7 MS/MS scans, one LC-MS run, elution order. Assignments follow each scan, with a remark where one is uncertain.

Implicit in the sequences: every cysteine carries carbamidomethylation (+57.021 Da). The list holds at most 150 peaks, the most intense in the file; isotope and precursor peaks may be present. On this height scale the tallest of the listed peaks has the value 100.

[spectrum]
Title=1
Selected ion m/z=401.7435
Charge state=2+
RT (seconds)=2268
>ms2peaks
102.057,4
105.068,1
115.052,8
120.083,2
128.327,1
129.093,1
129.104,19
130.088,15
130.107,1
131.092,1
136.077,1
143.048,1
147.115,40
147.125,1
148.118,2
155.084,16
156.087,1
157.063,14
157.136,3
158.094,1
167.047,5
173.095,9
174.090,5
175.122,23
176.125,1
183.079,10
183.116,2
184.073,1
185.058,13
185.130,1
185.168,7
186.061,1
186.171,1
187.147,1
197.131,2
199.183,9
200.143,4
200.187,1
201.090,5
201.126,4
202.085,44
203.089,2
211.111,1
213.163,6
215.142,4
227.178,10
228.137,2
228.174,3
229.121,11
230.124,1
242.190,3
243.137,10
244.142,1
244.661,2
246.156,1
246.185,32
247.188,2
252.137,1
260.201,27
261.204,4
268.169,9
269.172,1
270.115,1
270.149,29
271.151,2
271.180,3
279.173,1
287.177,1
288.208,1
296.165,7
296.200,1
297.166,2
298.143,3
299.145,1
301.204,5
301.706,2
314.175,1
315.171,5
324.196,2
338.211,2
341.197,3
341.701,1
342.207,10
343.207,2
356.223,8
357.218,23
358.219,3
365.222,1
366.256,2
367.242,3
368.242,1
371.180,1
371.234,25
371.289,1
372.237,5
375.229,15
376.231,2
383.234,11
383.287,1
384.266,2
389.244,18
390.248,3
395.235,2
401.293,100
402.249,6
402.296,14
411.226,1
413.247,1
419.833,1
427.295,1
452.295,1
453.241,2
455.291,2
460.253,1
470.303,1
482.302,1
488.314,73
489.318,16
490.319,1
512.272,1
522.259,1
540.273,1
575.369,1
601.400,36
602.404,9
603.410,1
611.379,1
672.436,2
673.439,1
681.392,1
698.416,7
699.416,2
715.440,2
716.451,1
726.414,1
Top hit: EAIVEIK selected as M+1 (high, 90%); alternatively SNILEVK (very low, 5%)
The fragments do not clearly separate these candidates.
Theoretical neutral mass: 800.4644 Da
What each peak is for the leading candidate:
| m/z | ion |
|---|---|
| 102.057 | a1 |
| 129.104 | y1-H2O |
| 130.088 | y1-NH3 |
| 130.107 | y1-H2O M+1 |
| 131.092 | y1-NH3 M+1 |
| 147.115 | y1 |
| 148.118 | y1 M+1 |
| 173.095 | a2 |
| 183.079 | b2-H2O |
| 201.090 | b2 |
| 242.190 | y2-H2O |
| 244.661 | y4^2 |
| 260.201 | y2 |
| 261.204 | y2 M+1 |
| 296.165 | b3-H2O |
| 297.166 | b3-H2O M+1 |
| 301.204 | y5^2 |
| 301.706 | y5^2 M+1 |
| 314.175 | b3 |
| 324.196 | internal IVE-H2O |
| 342.207 | internal IVE |
| 343.207 | internal IVE M+1 |
| 371.234 | y3-H2O |
| 372.237 | y3-H2O M+1 |
| 389.244 | y3 |
| 390.248 | y3 M+1 |
| 395.235 | b4-H2O |
| 413.247 | b4 |
| 455.291 | internal IVEI |
| 470.303 | y4-H2O |
| 488.314 | y4 |
| 489.318 | y4 M+1 |
| 490.319 | y4 M+2 |
| 601.400 | y5 |
| 602.404 | y5 M+1 |
| 603.410 | y5 M+2 |
| 672.436 | y6 |
| 673.439 | y6 M+1 |

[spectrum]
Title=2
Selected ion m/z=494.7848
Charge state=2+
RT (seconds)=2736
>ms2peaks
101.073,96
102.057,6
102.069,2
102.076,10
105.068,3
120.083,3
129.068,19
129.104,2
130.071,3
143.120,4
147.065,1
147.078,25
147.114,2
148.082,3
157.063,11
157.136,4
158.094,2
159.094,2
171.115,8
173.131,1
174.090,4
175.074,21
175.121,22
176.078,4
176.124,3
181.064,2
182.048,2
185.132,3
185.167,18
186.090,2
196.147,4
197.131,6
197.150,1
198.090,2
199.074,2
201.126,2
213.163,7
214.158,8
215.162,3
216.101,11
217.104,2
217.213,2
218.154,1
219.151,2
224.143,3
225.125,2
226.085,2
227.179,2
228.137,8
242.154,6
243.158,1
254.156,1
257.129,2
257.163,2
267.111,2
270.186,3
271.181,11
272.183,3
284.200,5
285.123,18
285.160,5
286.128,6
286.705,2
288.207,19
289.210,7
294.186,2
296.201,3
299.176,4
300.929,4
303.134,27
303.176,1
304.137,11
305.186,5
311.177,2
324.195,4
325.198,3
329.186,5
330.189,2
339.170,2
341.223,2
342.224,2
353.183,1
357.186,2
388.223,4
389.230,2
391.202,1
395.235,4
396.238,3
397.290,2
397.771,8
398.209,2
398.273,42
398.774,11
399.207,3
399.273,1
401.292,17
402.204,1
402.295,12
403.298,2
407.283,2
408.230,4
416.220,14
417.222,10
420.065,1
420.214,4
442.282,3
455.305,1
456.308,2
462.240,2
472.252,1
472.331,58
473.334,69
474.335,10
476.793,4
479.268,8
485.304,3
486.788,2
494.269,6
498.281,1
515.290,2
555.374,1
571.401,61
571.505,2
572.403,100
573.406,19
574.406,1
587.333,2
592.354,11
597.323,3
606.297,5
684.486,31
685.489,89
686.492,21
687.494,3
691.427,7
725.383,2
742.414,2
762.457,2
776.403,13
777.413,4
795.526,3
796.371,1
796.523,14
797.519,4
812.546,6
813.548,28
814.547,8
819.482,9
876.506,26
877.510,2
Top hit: VIGIWN[Deamidated]SAK (moderate, 65%)
What each peak is:
| m/z | ion |
|---|---|
| 129.104 | y1-H2O |
| 147.114 | y1 |
| 159.094 | immonium W |
| 185.167 | a2 |
| 201.126 | y2-NH3 |
| 213.163 | b2 |
| 218.154 | y2 |
| 270.186 | b3 |
| 305.186 | y3 |
| 402.204 | y4-H2O |
| 420.214 | y4 |
| 606.297 | y5 |
| 776.403 | y7 |
| 777.413 | y7 M+1 |

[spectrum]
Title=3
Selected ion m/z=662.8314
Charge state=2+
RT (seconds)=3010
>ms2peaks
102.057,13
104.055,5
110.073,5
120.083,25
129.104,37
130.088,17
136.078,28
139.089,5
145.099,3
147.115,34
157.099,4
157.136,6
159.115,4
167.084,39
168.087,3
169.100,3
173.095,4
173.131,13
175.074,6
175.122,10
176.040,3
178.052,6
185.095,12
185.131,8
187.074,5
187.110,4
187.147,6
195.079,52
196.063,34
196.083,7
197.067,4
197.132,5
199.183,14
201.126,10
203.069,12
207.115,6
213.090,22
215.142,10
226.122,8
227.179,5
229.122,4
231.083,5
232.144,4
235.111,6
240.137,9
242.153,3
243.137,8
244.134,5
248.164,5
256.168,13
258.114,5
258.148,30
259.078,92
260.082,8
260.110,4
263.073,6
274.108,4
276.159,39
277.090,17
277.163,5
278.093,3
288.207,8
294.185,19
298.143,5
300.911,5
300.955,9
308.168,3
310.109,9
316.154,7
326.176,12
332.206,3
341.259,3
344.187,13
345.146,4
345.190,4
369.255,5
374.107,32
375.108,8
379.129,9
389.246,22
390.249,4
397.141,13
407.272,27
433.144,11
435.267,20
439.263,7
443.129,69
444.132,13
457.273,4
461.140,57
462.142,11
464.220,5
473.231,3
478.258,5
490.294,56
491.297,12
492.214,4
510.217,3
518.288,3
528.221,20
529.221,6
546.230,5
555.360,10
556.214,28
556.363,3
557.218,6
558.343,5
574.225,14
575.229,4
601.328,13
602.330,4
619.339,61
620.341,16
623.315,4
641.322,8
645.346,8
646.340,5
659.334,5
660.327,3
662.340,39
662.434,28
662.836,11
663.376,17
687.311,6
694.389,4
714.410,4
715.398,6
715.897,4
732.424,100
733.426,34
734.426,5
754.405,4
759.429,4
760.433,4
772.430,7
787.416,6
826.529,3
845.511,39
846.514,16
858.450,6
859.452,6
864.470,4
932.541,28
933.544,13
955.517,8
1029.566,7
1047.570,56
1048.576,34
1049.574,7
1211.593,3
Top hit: EM[Oxidation]DSLLETIEK selected as M+1 (very high, 99%)
Theoretical neutral mass: 1322.6275 Da
What each peak is:
| m/z | ion |
|---|---|
| 102.057 | a1 |
| 104.055 | immonium M |
| 129.104 | y1-H2O |
| 130.088 | y1-NH3 |
| 147.115 | y1 |
| 173.131 | internal SL-CO |
| 175.074 | internal DS-CO |
| 187.147 | internal TI-CO |
| 197.132 | internal TI-H2O |
| 199.183 | internal LL-CO |
| 201.126 | internal SL |
| 203.069 | internal DS |
| 213.090 | b2-CH4SO |
| 215.142 | internal TI |
| 227.179 | internal LL |
| 243.137 | internal LE |
| 258.148 | y2-H2O |
| 259.078 | b2-H2O |
| 260.082 | b2-H2O M+1 |
| 263.073 | internal M[Oxidation]D |
| 276.159 | y2 |
| 277.090 | b2 |
| 277.163 | y2 M+1 |
| 278.093 | b2 M+1 |
| 298.143 | internal DSL-H2O |
| 316.154 | internal DSL |
| 326.176 | internal LET-H2O |
| 344.187 | internal LET |
| 345.190 | internal LET M+1 |
| 374.107 | b3-H2O |
| 375.108 | b3-H2O M+1 |
| 389.246 | y3 |
| 390.249 | y3 M+1 |
| 457.273 | internal LLET |
| 461.140 | b4-H2O |
| 462.142 | b4-H2O M+1 |
| 473.231 | internal ETIE |
| 490.294 | y4 |
| 491.297 | y4 M+1 |
| 574.225 | b5-H2O |
| 575.229 | b5-H2O M+1 |
| 601.328 | y5-H2O |
| 602.330 | y5-H2O M+1 |
| 619.339 | y5 |
| 620.341 | y5 M+1 |
| 641.322 | b6-CH4SO |
| 687.311 | b6-H2O |
| 714.410 | y6-H2O |
| 715.398 | y6-NH3 |
| 732.424 | y6 |
| 733.426 | y6 M+1 |
| 734.426 | y6 M+2 |
| 845.511 | y7 |
| 846.514 | y7 M+1 |
| 932.541 | y8 |
| 933.544 | y8 M+1 |
| 1029.566 | y9-H2O |
| 1047.570 | y9 |
| 1048.576 | y9 M+1 |
| 1049.574 | y9 M+2 |

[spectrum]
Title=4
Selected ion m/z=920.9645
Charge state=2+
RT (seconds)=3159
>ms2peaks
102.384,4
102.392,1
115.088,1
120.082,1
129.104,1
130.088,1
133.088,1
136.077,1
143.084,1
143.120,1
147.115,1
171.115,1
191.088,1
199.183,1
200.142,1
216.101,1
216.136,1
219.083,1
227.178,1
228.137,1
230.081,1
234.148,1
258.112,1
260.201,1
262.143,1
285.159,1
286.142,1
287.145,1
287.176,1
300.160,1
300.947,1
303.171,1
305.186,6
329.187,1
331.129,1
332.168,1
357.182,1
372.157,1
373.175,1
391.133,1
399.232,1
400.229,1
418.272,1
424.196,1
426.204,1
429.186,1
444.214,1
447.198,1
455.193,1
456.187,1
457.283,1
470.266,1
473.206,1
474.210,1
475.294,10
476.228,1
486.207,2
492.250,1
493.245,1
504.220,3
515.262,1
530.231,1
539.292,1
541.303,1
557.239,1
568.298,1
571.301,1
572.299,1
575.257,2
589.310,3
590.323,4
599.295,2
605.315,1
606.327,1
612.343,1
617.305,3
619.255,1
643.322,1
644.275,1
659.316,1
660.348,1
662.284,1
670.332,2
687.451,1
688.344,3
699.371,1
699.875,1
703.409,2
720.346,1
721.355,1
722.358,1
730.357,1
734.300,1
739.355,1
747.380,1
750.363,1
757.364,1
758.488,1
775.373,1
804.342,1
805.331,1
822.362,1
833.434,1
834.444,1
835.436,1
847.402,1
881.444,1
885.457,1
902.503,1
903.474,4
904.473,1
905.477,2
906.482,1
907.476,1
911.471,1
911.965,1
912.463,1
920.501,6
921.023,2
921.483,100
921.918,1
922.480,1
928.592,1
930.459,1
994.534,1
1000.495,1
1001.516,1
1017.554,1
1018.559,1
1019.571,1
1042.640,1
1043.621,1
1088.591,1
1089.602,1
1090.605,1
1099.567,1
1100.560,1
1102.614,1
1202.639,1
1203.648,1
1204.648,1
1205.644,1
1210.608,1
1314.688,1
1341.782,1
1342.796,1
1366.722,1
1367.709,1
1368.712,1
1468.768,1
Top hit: AADNTYNAIALDITEDK selected as M+3 (high, 90%)
Theoretical neutral mass: 1836.8741 Da
What each peak is:
| m/z | ion |
|---|---|
| 115.088 | a2 |
| 129.104 | y1-H2O |
| 130.088 | y1-NH3 |
| 136.077 | immonium Y |
| 143.084 | b2 |
| 147.115 | y1 |
| 258.112 | b3 |
| 262.143 | y2 |
| 372.157 | b4 |
| 373.175 | y3-H2O |
| 455.193 | b5-H2O |
| 473.206 | b5 |
| 605.315 | y5 |
| 720.346 | y6 |
| 721.355 | y6 M+1 |
| 722.358 | y6 M+2 |
| 833.434 | y7 |
| 834.444 | y7 M+1 |
| 1017.554 | y9 |
| 1018.559 | y9 M+1 |
| 1019.571 | y9 M+2 |
| 1088.591 | y10 |
| 1089.602 | y10 M+1 |
| 1090.605 | y10 M+2 |
| 1100.560 | b11-H2O |
| 1202.639 | y11 |
| 1203.648 | y11 M+1 |
| 1204.648 | y11 M+2 |
| 1205.644 | y11 M+3 |

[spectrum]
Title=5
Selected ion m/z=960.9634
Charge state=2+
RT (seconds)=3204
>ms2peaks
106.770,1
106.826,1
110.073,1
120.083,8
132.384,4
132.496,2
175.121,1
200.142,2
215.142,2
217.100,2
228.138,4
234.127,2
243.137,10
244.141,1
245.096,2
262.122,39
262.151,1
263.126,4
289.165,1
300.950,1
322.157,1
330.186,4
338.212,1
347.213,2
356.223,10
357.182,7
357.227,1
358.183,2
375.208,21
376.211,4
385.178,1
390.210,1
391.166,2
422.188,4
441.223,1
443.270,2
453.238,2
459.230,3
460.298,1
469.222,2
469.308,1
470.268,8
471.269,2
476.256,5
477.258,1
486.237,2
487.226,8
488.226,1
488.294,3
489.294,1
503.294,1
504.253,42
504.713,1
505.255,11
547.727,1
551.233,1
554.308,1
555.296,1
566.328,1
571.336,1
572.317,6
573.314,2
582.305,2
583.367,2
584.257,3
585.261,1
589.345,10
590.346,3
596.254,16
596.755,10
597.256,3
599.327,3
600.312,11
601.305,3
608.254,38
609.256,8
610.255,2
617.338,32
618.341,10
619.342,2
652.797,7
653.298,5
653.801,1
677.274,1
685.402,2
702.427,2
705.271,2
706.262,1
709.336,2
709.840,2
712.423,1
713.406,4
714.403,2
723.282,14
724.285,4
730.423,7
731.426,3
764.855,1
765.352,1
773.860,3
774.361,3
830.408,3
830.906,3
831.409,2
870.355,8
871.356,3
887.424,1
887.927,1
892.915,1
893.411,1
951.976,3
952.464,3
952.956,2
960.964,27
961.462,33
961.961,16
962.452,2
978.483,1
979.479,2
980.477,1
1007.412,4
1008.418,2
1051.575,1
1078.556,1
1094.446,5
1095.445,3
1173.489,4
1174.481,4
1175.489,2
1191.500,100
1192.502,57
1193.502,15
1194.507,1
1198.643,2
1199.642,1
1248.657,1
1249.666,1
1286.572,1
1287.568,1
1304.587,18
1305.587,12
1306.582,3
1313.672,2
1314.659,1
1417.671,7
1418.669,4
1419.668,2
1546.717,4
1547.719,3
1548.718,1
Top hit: FNIEIIPSHFN[Deamidated]GECSR (very high, 99%)
Theoretical neutral mass: 1919.8836 Da
What each peak is:
| m/z | ion |
|---|---|
| 110.073 | immonium H |
| 120.083 | immonium F |
| 175.121 | y1 |
| 200.142 | internal NI-CO |
| 215.142 | internal IE-CO |
| 228.138 | internal NI |
| 234.127 | a2 |
| 243.137 | internal IE |
| 244.141 | internal IE M+1 |
| 245.096 | b2-NH3 |
| 262.122 | b2 |
| 262.151 | y2 |
| 263.126 | b2 M+1 |
| 322.157 | internal PSH |
| 338.212 | internal IEI-H2O |
| 347.213 | a3 |
| 356.223 | internal IEI |
| 357.182 | internal NIE |
| 357.227 | internal IEI M+1 |
| 358.183 | internal NIE M+1 |
| 375.208 | b3 |
| 376.211 | b3 M+1 |
| 422.188 | y3 |
| 469.308 | internal IEII |
| 470.268 | internal NIEI |
| 471.269 | internal NIEI M+1 |
| 476.256 | a4 |
| 477.258 | a4 M+1 |
| 486.237 | b4-H2O |
| 487.226 | b4-NH3 |
| 488.226 | b4-NH3 M+1 |
| 504.253 | b4 |
| 505.255 | b4 M+1 |
| 547.727 | y9^2 |
| 551.233 | y4 |
| 584.257 | internal PSHFN[Deamidated] |
| 585.261 | internal PSHFN[Deamidated] M+1 |
| 589.345 | a5 |
| 590.346 | a5 M+1 |
| 596.254 | y10^2 |
| 596.755 | y10^2 M+1 |
| 597.256 | y10^2 M+2 |
| 599.327 | b5-H2O |
| 600.312 | b5-NH3 |
| 608.254 | y5 |
| 609.256 | y5 M+1 |
| 610.255 | y5 M+2 |
| 617.338 | b5 |
| 618.341 | b5 M+1 |
| 619.342 | b5 M+2 |
| 652.797 | y11^2 |
| 653.298 | y11^2 M+1 |
| 653.801 | y11^2 M+2 |
| 702.427 | a6 |
| 705.271 | y6-H2O |
| 706.262 | y6-NH3 |
| 709.336 | y12^2 |
| 709.840 | y12^2 M+1 |
| 723.282 | y6 |
| 724.285 | y6 M+1 |
| 730.423 | b6 |
| 731.426 | b6 M+1 |
| 764.855 | y13-H2O^2 |
| 765.352 | y13-NH3^2 |
| 773.860 | y13^2 |
| 774.361 | y13^2 M+1 |
| 830.408 | y14^2 |
| 830.906 | y14^2 M+1 |
| 831.409 | y14^2 M+2 |
| 870.355 | y7 |
| 871.356 | y7 M+1 |
| 887.424 | y15^2 |
| 887.927 | y15^2 M+1 |
| 960.964 | parent^2 |
| 961.462 | parent^2 M+1 |
| 961.961 | parent^2 M+2 |
| 1007.412 | y8 |
| 1008.418 | y8 M+1 |
| 1051.575 | b9 |
| 1094.446 | y9 |
| 1095.445 | y9 M+1 |
| 1173.489 | y10-H2O |
| 1174.481 | y10-NH3 |
| 1175.489 | y10-NH3 M+1 |
| 1191.500 | y10 |
| 1192.502 | y10 M+1 |
| 1193.502 | y10 M+2 |
| 1194.507 | y10 M+3 |
| 1198.643 | b10 |
| 1199.642 | b10 M+1 |
| 1286.572 | y11-H2O |
| 1287.568 | y11-H2O M+1 |
| 1304.587 | y11 |
| 1305.587 | y11 M+1 |
| 1306.582 | y11 M+2 |
| 1313.672 | b11 |
| 1417.671 | y12 |
| 1418.669 | y12 M+1 |
| 1419.668 | y12 M+2 |
| 1546.717 | y13 |
| 1547.719 | y13 M+1 |
| 1548.718 | y13 M+2 |

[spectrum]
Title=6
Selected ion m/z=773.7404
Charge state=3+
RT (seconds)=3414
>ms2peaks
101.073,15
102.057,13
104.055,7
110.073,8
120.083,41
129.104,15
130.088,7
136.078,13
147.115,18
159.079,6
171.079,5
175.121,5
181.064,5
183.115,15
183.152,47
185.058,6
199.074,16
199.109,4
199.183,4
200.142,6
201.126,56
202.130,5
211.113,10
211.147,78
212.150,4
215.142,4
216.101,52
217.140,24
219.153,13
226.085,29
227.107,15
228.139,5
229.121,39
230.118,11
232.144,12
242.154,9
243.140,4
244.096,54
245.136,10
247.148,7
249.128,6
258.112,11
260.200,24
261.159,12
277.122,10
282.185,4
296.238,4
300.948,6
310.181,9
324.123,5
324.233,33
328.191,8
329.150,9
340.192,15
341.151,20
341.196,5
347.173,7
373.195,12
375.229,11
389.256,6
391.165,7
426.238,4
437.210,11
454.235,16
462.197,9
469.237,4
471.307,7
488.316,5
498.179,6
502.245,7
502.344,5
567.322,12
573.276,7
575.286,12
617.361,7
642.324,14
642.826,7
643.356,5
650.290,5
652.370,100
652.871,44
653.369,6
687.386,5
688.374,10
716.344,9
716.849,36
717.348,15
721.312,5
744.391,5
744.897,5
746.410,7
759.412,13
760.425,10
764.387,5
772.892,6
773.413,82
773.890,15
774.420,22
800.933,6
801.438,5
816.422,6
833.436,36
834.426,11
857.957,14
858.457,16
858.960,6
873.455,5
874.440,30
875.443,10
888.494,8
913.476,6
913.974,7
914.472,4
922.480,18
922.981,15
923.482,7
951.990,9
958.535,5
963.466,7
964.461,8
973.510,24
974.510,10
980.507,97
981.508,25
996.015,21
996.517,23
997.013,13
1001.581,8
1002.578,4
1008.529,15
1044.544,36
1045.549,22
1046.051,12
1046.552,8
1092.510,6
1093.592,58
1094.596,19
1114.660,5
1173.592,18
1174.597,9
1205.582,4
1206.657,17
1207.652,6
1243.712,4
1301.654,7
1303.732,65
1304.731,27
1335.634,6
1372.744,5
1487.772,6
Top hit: EVVFENLDEELLQEELKNK selected as M+1 (very high, 99%)
Theoretical neutral mass: 2317.1689 Da
What each peak is:
| m/z | ion |
|---|---|
| 101.073 | immonium Q |
| 102.057 | a1 |
| 120.083 | immonium F |
| 129.104 | y1-H2O |
| 130.088 | y1-NH3 |
| 147.115 | y1 |
| 201.126 | a2 |
| 202.130 | a2 M+1 |
| 211.113 | b2-H2O |
| 229.121 | b2 |
| 261.159 | y2 |
| 310.181 | b3-H2O |
| 328.191 | b3 |
| 389.256 | y3 |
| 502.344 | y4 |
| 744.391 | y12^2 |
| 744.897 | y12^2 M+1 |
| 760.425 | y6 |
| 800.933 | y13^2 |
| 801.438 | y13^2 M+1 |
| 857.957 | y14^2 |
| 858.457 | y14^2 M+1 |
| 858.960 | y14^2 M+2 |
| 888.494 | y7 |
| 913.476 | y15-H2O^2 |
| 913.974 | y15-H2O^2 M+1 |
| 914.472 | y15-H2O^2 M+2 |
| 922.480 | y15^2 |
| 922.981 | y15^2 M+1 |
| 923.482 | y15^2 M+2 |
| 996.015 | y16^2 |
| 996.517 | y16^2 M+1 |
| 997.013 | y16^2 M+2 |
| 1001.581 | y8 |
| 1002.578 | y8 M+1 |
| 1114.660 | y9 |
| 1243.712 | y10 |
| 1372.744 | y11 |
| 1487.772 | y12 |

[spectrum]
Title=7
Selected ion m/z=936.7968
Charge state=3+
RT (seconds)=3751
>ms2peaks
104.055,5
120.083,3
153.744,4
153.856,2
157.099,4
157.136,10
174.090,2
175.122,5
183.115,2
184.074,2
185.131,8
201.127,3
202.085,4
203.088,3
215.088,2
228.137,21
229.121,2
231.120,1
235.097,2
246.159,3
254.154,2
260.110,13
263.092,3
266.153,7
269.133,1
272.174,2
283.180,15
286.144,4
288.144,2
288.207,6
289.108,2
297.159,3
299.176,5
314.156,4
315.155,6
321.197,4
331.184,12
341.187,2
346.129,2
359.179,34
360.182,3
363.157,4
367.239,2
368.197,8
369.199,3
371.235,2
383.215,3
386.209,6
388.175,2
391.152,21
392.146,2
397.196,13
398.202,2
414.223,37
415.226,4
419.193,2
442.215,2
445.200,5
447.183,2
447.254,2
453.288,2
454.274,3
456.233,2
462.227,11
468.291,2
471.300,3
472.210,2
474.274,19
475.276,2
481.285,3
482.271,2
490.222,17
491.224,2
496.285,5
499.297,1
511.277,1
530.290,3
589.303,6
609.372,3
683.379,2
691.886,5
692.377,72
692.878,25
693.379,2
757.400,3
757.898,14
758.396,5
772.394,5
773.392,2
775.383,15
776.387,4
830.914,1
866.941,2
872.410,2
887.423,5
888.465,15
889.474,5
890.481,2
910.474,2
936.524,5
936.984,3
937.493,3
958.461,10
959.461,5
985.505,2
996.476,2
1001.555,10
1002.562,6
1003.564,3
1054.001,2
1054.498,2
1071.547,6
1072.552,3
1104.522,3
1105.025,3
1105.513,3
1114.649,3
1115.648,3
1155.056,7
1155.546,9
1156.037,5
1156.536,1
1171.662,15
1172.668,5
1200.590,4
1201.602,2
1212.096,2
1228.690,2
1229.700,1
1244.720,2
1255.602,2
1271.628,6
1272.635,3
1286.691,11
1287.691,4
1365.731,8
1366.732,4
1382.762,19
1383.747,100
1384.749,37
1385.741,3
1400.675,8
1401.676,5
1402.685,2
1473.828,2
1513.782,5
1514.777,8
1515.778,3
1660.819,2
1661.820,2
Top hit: ALNSLTTDEMAFIEAEIADNQFHAR selected as M+1 (high, 90%)
Theoretical neutral mass: 2806.3232 Da
What each peak is:
| m/z | ion |
|---|---|
| 104.055 | immonium M |
| 120.083 | immonium F |
| 157.136 | a2 |
| 175.122 | y1 |
| 185.131 | b2 |
| 246.159 | y2 |
| 299.176 | b3 |
| 368.197 | b4-H2O |
| 369.199 | b4-H2O M+1 |
| 386.209 | b4 |
| 471.300 | a5 |
| 481.285 | b5-H2O |
| 482.271 | b5-NH3 |
| 499.297 | b5 |
| 530.290 | y4 |
| 683.379 | b7-H2O |
| 772.394 | y6 |
| 773.392 | y6 M+1 |
| 830.914 | y14^2 |
| 887.423 | y7 |
| 958.461 | y8 |
| 959.461 | y8 M+1 |
| 996.476 | y17^2 |
| 1054.001 | y18^2 |
| 1054.498 | y18^2 M+1 |
| 1071.547 | y9 |
| 1072.552 | y9 M+1 |
| 1104.522 | y19^2 |
| 1105.025 | y19^2 M+1 |
| 1200.590 | y10 |
| 1201.602 | y10 M+1 |
| 1271.628 | y11 |
| 1272.635 | y11 M+1 |
| 1400.675 | y12 |
| 1401.676 | y12 M+1 |
| 1402.685 | y12 M+2 |
| 1660.819 | y14 |
| 1661.820 | y14 M+1 |

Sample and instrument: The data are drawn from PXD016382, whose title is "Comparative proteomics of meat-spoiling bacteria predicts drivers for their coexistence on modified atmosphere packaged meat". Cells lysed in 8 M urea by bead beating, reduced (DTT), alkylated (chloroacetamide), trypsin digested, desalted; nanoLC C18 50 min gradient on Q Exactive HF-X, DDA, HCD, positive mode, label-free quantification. The sample: material: bacterial cells; medium: meat simulation medium; time: exponential growth phase. Enzymatic digestion was performed using trypsin. The spectra come from Q Exactive HF-X, and fragmentation was by HCD.